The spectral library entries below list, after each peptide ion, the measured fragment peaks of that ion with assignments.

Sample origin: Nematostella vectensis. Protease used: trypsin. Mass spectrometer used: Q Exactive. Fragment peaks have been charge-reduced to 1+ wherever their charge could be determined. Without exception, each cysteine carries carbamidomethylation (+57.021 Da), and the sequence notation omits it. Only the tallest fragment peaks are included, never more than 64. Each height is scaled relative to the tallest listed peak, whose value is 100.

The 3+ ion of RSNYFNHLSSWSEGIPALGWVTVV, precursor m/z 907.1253
  (2703.408,3)
  (2402.181,4) (b21)
  (2303.102,9) (b20)
  (2275.099,10) (a20)
  (2238.106,9)
  (2117.017,52) (b19)
  (2059.989,18) (b18)
  (1946.910,25) (b17)
  (1851.947,2)
  (1811.917,2)
  (1778.821,100) (b15)
  (1750.828,30) (a15)
  (1738.868,8)
  (1665.737,63) (b14)
  (1608.708,6) (b13)
  (1479.681,5) (b12)
  (1374.631,4) (b11-18)
  (1243.597,6) (b22-17(2+))
  (1243.112,5) (b22-18(2+))
  (1188.552,3) (b10-18)
  (1130.046,2)
  (1127.636,3)
  (1119.535,3) (b9)
  (1045.527,2)
  (1032.501,11) (b8)
  (965.445,3) (b17-17(2+))
  (941.536,3) (y9)
  (938.446,3) (b16(2+))
  (919.419,8) (b7)
  (881.400,4) (b15-17(2+))
  (880.912,3) (b15-18(2+))
  (824.855,3) (b14-17(2+))
  (824.368,3) (b14-18(2+))
  (782.358,5) (b6)
  (752.345,3)
  (731.838,2) (b12-17(2+))
  (731.328,6) (b12-18(2+))
  (707.393,11)
  (691.327,3)
  (683.315,3)
  (624.351,3) (int PALGWV)
  (568.246,2)
  (525.284,7) (int PALGW)
  (497.289,9)
  (481.211,13)
  (474.237,5) (int LSSW)
  (463.216,2)
  (426.212,4)
  (369.192,3)
  (361.153,8) (int SSW)
  (352.165,2)
  (343.143,4) (int SSW-18)
  (339.203,6) (int GIPA)
  (313.121,4)
  (300.137,2)
  (282.181,5) (int IPA)
  (256.128,3)
  (244.109,6) (int GW)
  (242.150,3) (int ALG)
  (229.154,4)
  (228.134,2)
  (217.154,3) (y2)
  (216.113,3) (int GW-28)
  (201.123,11) (int LS)
ID confidence: 0.99